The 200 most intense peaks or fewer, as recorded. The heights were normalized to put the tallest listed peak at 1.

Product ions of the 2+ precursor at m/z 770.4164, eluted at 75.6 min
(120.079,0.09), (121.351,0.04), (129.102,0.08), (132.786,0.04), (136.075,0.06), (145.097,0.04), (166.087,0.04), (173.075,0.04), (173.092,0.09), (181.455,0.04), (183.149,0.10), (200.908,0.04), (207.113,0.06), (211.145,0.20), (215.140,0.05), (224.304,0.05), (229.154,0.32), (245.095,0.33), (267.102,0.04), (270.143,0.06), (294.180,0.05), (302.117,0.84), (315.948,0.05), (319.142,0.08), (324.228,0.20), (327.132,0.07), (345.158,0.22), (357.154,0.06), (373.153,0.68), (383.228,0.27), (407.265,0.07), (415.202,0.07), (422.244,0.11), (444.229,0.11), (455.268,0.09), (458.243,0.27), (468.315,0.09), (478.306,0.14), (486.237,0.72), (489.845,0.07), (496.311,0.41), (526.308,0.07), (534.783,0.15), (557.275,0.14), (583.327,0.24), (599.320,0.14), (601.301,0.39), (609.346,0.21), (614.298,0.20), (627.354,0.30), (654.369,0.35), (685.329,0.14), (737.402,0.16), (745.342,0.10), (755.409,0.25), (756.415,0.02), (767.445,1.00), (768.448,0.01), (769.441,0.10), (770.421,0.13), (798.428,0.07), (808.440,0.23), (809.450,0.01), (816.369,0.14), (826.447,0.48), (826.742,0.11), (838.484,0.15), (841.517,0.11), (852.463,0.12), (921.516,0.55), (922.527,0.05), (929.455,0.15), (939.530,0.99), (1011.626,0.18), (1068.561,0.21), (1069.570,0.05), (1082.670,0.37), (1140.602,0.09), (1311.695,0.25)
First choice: ATPLLMQALPM[Oxidation]GALP, 99%
Elemental formula: C69H118N16O19S2
Mass error: -1.2 ppm
Matched intensity: 55%
Taxon: Homo sapiens
Measured neutral mass: 1538.818 Da
Order taken from the database: A1-T2, P10-A13, L14-P15
What each peak is: 145.097 a2; 173.092 b2; 211.145 y2-H2O; 229.154 y2; 270.143 b3; 302.117 PM[Oxidation]G internal; 324.228 PLL internal; 373.153 PM[Oxidation]GA internal; 383.228 b4; 415.202 LPM[Oxidation]G internal; 444.229 LMQA internal; 455.268 PLLM internal; 468.315 a5; 478.306 b5-H2O; 486.237 PM[Oxidation]GAL internal; 496.311 b5; 583.327 PLLMQ internal; 601.301 y6; 609.346 b6-H2O; 627.354 b6; 737.402 b7-H2O; 755.409 b7; 756.415 b7 isotope; 808.440 b8-H2O; 809.450 b8-H2O isotope; 826.447 b8; 921.516 b9-H2O; 922.527 b9-H2O isotope; 939.530 b9

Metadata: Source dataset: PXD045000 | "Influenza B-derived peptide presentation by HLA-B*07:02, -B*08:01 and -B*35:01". Taxonomy: Homo sapiens. Recorded for this sample: strain: C1R.B*07:02; material: B-lymphoblastoid cells; genotype: transfected with HLA-B*07:02; treatment: uninfected; extract: HLA class I peptides immunopurified with W6/32 antibody; fraction: pool 7. Proteolytic digestion was not part of the sample preparation. The mass spectrometer was Q Exactive.